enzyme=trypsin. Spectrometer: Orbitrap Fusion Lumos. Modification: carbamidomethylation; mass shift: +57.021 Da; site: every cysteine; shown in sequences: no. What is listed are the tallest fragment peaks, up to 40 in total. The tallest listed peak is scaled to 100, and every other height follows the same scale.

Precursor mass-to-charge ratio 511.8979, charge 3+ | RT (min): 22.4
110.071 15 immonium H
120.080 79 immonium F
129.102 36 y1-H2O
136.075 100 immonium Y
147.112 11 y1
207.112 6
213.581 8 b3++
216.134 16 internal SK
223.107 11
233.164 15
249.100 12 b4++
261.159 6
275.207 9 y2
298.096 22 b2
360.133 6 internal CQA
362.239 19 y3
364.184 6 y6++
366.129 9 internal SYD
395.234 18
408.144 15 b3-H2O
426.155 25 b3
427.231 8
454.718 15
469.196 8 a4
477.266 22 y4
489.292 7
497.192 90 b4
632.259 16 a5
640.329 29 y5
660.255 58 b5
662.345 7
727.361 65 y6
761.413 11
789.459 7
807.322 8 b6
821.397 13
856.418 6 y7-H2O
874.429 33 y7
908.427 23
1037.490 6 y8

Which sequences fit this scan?
* HCQAYFSYDSKK	confident